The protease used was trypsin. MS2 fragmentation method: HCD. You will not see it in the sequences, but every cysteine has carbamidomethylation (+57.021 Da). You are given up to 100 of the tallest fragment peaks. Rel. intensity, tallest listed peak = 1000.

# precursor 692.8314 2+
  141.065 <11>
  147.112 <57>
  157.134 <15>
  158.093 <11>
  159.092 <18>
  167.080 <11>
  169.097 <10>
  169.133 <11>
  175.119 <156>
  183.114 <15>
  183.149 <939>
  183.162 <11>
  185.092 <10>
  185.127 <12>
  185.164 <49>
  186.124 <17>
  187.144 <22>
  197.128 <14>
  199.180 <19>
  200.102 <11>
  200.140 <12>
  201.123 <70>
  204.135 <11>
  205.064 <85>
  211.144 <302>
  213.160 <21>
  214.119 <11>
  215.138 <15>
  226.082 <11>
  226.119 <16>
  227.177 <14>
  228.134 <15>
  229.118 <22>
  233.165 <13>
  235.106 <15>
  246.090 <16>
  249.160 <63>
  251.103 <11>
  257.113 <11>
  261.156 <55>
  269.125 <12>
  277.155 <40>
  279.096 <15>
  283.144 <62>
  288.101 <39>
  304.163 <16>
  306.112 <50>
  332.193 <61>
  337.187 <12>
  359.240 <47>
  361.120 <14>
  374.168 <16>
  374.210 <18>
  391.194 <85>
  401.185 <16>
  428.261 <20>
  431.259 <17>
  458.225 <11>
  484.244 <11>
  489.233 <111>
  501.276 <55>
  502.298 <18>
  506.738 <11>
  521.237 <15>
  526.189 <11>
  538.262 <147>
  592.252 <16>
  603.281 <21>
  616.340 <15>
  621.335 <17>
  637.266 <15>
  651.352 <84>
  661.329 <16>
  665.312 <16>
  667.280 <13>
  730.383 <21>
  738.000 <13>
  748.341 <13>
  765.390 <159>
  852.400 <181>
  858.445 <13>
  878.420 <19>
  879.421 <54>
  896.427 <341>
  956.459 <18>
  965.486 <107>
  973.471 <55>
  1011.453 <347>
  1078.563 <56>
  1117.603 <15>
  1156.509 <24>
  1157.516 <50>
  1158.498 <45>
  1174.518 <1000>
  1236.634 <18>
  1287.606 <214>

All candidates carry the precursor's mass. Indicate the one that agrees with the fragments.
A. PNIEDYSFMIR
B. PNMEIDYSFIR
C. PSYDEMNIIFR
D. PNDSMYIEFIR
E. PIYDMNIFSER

The peptide is PIYDMNIFSER (E). Looking at matched b and y ions, we get 2 for A, 2 for B, 3 for C, 2 for D and 13 for E.

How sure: 0.99
Matched peaks: 158.09 (y1-NH3+) | 175.12 (y1+) | 183.15 (a2+) | 200.14 (NI-CO internal) | 211.14 (b2+) | 228.13 (NI internal) | 235.11 (FS internal) | 246.09 (MN internal) | 249.16 (IY-CO internal) | 251.10 (YD-CO internal) | 277.16 (IY internal) | 279.10 (YD internal) | 304.16 (y2+) | 361.12 (DMN internal) | 374.17 (y3-NH3+) | 374.21 (b3+) | 391.19 (y3+) | 489.23 (b4+) | 521.24 (y4-NH3+) | 538.26 (y4+) | 651.35 (y5+) | 765.39 (y6+) | 878.42 (y7-H2O+) | 896.43 (y7+) | 1011.45 (y8+) | 1156.51 (y9-H2O+) | 1174.52 (y9+) | 1287.61 (y10+)